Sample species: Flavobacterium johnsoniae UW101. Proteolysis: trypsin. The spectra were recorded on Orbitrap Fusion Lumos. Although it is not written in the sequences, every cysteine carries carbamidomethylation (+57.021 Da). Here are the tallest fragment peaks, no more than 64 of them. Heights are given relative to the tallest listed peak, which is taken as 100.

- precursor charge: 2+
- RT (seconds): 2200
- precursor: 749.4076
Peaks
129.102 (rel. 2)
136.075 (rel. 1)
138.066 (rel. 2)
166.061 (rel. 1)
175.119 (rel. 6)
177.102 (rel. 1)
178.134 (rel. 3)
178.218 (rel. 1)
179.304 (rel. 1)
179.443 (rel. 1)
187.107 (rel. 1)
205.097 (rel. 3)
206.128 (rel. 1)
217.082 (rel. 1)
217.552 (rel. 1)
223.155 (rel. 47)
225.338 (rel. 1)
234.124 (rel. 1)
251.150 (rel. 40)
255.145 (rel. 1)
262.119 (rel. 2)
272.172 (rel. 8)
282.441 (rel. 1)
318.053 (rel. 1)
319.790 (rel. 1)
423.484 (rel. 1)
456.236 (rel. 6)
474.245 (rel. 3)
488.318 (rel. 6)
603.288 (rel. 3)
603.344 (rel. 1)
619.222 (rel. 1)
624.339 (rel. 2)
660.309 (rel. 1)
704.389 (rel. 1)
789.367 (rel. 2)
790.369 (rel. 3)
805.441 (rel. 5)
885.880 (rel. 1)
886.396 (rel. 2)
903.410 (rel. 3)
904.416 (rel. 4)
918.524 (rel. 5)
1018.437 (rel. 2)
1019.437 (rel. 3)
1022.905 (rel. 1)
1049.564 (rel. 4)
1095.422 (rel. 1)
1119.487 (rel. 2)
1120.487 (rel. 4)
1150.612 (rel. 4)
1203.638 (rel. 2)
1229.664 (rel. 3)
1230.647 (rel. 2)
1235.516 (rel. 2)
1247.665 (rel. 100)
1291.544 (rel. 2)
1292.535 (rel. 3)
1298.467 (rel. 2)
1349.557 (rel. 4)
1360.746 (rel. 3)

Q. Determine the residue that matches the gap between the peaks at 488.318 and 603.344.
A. The spacing of 115.026 matches aspartate (D), whose residue mass is 115.027.

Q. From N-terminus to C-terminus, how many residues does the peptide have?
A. The peptide is 13 residues long.

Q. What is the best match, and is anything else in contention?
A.
1. HLPTMLTTDLSLR (0.99)

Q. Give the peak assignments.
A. 175.119 -> y1; 488.318 -> y4; 603.344 -> y5; 704.389 -> y6; 805.441 -> y7; 918.524 -> y8; 1049.564 -> y9; 1150.612 -> y10; 1247.665 -> y11; 624.339 -> y11^2; 1360.746 -> y12; 251.150 -> b2; 1229.664 -> y11-H2O; 1230.647 -> y11-NH3; 223.155 -> a2; 217.082 -> internal-TD

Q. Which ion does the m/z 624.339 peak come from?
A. The annotation at m/z 624.339 is y11^2, which stands for the last 11 residues (PTMLTTDLSLR), charge 2+.

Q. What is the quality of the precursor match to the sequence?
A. Calculation gives m/z 749.4083, hence an error of -1.0 ppm.